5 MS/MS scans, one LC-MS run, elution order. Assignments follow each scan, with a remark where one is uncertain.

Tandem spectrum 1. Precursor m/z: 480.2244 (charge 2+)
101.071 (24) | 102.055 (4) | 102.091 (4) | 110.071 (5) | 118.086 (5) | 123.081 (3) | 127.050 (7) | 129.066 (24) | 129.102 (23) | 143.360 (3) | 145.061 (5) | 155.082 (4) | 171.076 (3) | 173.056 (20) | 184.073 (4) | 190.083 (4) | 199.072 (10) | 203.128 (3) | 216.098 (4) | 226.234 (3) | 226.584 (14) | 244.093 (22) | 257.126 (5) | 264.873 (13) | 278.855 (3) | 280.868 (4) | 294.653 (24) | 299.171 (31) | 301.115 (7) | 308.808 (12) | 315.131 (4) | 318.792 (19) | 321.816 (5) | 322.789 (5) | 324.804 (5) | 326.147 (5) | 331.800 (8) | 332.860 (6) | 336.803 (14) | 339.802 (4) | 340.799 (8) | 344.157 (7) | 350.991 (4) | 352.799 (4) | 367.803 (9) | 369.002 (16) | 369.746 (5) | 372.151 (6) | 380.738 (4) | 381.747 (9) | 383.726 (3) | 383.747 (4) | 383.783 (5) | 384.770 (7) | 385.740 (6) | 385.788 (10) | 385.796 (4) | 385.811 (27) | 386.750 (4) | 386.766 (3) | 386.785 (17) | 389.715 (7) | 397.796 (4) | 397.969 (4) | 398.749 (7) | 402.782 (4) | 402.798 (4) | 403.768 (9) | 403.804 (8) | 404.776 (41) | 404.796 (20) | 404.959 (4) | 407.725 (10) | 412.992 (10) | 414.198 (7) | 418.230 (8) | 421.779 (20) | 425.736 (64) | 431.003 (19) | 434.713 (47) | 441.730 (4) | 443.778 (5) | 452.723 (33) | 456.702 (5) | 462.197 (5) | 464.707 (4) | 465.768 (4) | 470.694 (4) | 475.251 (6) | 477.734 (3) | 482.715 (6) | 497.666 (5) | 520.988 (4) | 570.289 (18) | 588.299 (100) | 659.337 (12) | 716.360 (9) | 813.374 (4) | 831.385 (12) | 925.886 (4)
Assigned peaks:
  118.09 y1 +V
  418.23 y4 +KDG
  475.25 y5 +G
  659.34 y7 +SP
  716.36 y8 +G
  831.39 y9 +D
  129.07 b2 +GA
  244.09 b3 +D
  301.12 b4 +G
  813.37 y9-H2O
  101.07 a2
  216.10 a3
Sequence: GADGSPGKDGV
Est. probability: 80%

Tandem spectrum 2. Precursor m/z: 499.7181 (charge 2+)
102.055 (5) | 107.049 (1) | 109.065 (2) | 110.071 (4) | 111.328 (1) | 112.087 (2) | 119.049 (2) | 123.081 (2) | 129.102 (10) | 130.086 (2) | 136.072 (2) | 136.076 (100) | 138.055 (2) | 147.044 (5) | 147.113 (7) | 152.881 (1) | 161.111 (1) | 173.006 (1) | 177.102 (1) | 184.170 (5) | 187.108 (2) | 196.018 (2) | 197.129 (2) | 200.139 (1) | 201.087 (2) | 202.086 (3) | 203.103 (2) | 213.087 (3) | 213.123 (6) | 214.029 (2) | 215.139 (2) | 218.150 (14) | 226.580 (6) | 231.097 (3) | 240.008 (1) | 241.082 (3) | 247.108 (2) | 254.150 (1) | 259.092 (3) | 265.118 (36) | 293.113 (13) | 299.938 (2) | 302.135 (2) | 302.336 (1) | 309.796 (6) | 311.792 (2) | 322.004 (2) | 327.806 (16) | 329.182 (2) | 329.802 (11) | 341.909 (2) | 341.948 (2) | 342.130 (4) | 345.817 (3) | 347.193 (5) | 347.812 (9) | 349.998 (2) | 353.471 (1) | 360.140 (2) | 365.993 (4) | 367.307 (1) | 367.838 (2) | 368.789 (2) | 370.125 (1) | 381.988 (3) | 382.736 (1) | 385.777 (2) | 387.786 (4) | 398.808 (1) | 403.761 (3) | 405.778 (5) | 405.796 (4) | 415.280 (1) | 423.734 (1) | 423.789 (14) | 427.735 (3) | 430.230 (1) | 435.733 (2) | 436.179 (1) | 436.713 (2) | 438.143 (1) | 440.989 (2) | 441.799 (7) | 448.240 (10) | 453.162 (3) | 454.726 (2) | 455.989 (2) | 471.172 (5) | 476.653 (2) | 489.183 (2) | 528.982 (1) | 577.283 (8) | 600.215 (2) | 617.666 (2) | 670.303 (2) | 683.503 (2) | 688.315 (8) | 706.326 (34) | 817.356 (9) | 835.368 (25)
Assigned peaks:
  147.11 y1 +K
  218.15 y2 +A
  347.19 y3 +E
  448.24 y4 +T
  577.28 y5 +E
  706.33 y6 +E
  835.37 y7 +E
  293.11 b2 +YE
  129.10 y1-H2O
  130.09 y1-NH3
  200.14 y2-H2O
  329.18 y3-H2O
  430.23 y4-H2O
  688.32 y6-H2O
  817.36 y7-H2O
  265.12 a2
  201.09 internal EA
  203.10 internal ET-CO
  213.09 internal ET-H2O
  231.10 internal ET
  241.08 internal EE-H2O
  259.09 internal EE
  302.14 internal TEA
  342.13 internal EET-H2O
  360.14 internal EET
  489.18 internal EEET
  102.06 imm. E
  136.08 imm. Y
Sequence: YEEETEAK
Est. probability: 99%
Bond coverage: 7 of 7

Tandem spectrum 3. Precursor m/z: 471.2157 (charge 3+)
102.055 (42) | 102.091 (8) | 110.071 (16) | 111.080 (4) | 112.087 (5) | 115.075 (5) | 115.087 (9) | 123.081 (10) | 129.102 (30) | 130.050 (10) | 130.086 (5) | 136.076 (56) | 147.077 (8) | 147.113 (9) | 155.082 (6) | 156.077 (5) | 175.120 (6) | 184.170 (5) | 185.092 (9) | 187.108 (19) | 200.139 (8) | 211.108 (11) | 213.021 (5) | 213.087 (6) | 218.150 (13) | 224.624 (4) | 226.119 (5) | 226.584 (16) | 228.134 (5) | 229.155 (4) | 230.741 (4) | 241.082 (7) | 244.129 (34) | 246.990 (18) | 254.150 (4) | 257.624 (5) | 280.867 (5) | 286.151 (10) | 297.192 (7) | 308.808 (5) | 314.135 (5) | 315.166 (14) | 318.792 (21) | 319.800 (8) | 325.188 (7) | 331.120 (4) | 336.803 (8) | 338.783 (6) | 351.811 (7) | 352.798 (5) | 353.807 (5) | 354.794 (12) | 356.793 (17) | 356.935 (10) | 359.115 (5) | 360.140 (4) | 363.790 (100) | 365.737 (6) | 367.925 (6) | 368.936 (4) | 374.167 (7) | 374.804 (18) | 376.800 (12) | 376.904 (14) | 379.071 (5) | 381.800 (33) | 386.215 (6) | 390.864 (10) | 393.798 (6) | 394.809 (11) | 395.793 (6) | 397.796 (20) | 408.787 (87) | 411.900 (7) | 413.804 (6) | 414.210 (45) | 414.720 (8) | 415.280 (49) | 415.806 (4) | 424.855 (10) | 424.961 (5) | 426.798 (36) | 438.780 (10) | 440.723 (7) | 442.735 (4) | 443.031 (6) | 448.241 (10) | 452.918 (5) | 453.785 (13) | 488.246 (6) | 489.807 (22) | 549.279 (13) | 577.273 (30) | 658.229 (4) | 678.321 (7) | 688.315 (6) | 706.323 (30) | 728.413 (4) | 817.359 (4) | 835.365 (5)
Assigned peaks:
  147.11 y1 +K
  218.15 y2 +A
  448.24 y4 +TE
  224.62 y4^2
  286.15 b2 +RE
  414.21 b3 +Q
  577.27 b4 +Y
  835.37 b6 +EE
  129.10 y1-H2O
  130.09 y1-NH3
  200.14 y2-H2O
  386.22 a3
  549.28 a4
  706.32 precursor^2
  102.06 imm. E
  112.09 imm. R-NH3
  136.08 imm. Y
Sequence: REQYEEETEAK
Est. probability: 98%
Bond coverage: 7 of 10

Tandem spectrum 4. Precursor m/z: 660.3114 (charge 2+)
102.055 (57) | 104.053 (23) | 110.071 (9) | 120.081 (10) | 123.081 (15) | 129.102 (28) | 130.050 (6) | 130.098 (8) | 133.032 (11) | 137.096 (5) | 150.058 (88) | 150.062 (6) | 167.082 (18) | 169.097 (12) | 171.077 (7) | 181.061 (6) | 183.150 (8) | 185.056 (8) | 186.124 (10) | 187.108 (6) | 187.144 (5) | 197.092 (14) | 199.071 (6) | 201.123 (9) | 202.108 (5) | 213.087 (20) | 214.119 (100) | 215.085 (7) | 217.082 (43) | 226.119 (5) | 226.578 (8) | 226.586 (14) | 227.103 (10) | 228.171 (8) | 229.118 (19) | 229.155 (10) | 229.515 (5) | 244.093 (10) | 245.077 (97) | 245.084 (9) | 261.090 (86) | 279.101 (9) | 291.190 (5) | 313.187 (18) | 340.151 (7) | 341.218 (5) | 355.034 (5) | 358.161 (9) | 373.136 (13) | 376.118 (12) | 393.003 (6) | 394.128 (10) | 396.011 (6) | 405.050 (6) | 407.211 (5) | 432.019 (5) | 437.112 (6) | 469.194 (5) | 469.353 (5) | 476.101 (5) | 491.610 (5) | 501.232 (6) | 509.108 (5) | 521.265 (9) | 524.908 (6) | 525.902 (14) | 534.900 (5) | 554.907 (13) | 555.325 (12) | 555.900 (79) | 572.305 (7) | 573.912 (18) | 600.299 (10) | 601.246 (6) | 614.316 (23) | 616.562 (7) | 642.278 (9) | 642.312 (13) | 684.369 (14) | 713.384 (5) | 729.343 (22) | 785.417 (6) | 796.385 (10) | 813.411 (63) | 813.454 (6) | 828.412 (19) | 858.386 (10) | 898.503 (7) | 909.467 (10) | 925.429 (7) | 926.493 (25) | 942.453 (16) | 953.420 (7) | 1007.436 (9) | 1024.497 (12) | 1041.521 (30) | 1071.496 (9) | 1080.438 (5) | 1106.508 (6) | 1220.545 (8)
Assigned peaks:
  150.06 y1 +M
  279.10 y2 +E
  394.13 y3 +D
  1007.44 y8
  1106.51 y9 +V
  1220.55 y10 +N
  214.12 b2 +VN
  313.19 b3 +V
  555.33 b5 +KN
  684.37 b6 +E
  813.41 b7 +E
  407.21 b7^2
  926.49 b8 +I
  1041.52 b9 +D
  521.27 b9^2
  261.09 y2-H2O
  376.12 y3-H2O
  197.09 b2-NH3
  796.39 b7-NH3
  909.47 b8-NH3
  1024.50 b9-NH3
  186.12 a2
  785.42 a7
  898.50 a8
  340.15 internal EID-H2O
  358.16 internal EID
  373.14 internal NEE
  501.23 internal KNEE
  102.06 imm. E
  104.05 imm. M
Sequence: VNVKNEEIDEM
Est. probability: 99%
Bond coverage: 9 of 10

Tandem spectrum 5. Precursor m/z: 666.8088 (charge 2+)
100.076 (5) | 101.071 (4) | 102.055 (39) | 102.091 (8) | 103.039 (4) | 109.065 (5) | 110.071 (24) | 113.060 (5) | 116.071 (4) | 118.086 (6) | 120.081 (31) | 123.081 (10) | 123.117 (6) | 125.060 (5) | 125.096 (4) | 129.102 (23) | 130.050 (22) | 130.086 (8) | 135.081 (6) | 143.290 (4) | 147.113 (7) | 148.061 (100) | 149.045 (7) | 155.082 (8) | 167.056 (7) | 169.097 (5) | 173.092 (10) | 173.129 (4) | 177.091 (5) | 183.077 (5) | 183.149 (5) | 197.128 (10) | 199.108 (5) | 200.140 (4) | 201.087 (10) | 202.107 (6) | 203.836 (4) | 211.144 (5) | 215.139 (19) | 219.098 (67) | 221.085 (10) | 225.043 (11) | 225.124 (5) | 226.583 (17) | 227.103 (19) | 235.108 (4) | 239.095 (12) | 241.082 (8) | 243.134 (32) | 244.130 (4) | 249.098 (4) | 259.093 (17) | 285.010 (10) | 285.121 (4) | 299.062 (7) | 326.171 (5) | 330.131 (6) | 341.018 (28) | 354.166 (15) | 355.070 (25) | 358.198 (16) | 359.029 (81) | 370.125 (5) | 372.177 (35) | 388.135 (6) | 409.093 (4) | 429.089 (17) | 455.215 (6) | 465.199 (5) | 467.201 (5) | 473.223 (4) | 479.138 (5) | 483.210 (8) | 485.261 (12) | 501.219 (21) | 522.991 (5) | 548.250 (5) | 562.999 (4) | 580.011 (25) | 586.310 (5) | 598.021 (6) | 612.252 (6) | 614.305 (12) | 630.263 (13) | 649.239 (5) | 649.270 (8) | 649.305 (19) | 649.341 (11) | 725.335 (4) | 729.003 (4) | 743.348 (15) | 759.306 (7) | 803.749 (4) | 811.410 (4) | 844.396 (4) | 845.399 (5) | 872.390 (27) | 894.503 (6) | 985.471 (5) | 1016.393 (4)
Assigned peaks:
  148.06 y1 +E
  219.10 y2 +A
  243.13 b2 +IE
  372.18 b3 +E
  485.26 b4 +L
  614.31 b5 +E
  743.35 b6 +E
  872.39 b7 +E
  985.47 b8 +L
  130.05 y1-H2O
  201.09 y2-H2O
  330.13 y3-H2O
  225.12 b2-H2O
  354.17 b3-H2O
  725.34 b6-H2O
  215.14 a2
  586.31 a5
  844.40 a7
  370.13 internal EEE-H2O
  388.14 internal EEE
  501.22 internal EELE
  102.06 imm. E
Sequence: IEELEEELEAE
Est. probability: 75%
Alternatives: IEELEEEIEAE [25%]
Mass alone cannot separate the I and L versions.

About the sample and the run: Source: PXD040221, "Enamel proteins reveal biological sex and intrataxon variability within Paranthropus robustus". Enamel proteomes from about 2-million-year-old dental specimens attributed to Paranthropus robustus were sequenced by mass spectrometry to study phylogenetic relationships, biological sex and intrataxon variability. Sample details: run type: blank; method: EASY-nLC 1200, 77 min gradient, Orbitrap Exploris 480, DDA positive mode. The protease used was trypsin. For these spectra the fragmentation method was HCD.